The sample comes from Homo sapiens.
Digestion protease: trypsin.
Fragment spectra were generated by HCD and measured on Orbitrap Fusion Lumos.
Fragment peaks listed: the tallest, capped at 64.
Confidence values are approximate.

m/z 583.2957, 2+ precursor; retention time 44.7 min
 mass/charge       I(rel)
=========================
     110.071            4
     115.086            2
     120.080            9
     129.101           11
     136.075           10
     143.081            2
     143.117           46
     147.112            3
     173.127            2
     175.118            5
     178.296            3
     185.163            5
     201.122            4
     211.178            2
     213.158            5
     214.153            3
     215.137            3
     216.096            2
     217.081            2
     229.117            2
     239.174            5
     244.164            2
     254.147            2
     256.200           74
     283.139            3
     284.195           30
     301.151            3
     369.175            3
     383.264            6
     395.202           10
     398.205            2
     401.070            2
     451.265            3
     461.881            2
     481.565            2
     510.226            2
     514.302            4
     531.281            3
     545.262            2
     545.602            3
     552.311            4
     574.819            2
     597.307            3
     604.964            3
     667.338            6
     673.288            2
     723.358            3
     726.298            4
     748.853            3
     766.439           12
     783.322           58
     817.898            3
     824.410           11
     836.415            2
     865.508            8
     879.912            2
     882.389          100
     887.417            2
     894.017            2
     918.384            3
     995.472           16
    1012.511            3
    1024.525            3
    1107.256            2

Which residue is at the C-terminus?
Arginine (R).

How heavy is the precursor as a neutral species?
First m/z − 1.00728, then × 2: 1164.577 Da.

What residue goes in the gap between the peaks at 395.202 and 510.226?
The peaks are 115.024 apart, matching aspartate (D) with residue mass 115.027.

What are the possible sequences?
#1 [+57.0215]-LLVGSEDYGR	probable

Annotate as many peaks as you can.
882.389 -> y8, 256.200 -> a2, 783.322 -> y7, 143.117 -> a1, 284.195 -> b2, 995.472 -> y9, 136.075 -> immonium Y, 395.202 -> y3, 383.264 -> b3, 175.118 -> y1, 185.163 -> internal-LV-CO, 213.158 -> internal-LV, 726.298 -> y6, 510.226 -> y4, 217.081 -> internal-SE

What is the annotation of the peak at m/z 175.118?
The signal at m/z 175.118 corresponds to y1, namely the last residue (R), charge 1+.

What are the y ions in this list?
y1, y3, y4, y6, y7, y8 and y9.